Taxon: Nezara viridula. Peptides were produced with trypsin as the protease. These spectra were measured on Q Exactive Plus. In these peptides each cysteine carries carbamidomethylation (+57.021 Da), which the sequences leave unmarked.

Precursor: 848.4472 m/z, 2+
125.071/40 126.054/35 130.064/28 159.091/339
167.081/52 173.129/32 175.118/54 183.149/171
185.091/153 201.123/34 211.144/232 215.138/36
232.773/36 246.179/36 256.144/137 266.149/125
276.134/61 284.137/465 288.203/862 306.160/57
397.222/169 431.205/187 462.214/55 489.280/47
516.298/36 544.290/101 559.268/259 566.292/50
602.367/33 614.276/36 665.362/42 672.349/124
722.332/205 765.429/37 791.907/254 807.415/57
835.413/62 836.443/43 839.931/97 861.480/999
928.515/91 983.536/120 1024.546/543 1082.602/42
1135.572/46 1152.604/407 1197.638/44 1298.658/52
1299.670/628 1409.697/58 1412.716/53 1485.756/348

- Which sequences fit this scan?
  IPWFQYPVVYDIR
Confidence: 99%
Other contenders: none

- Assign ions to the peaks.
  [(175.118, "y1"), (288.203, "y2"), (566.292, "y4"), (665.362, "y5"), (861.480, "y7"), (1024.546, "y8"), (1152.604, "y9"), (1299.670, "y10"), (1485.756, "y11"), (791.907, "y12^2+"), (211.144, "b2"), (397.222, "b3"), (544.290, "b4"), (672.349, "b5"), (835.413, "b6"), (1135.572, "y9-NH3"), (183.149, "a2"), (516.298, "a4"), (807.415, "a6"), (839.931, "precursor-NH3^2+"), (256.144, "int. PW-CO"), (276.134, "int. FQ"), (284.137, "int. PW"), (431.205, "int. PWF"), (462.214, "int. WFQ"), (559.268, "int. PWFQ"), (722.332, "int. PWFQY"), (159.091, "immonium W")]

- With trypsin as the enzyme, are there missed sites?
  No missed cleavages.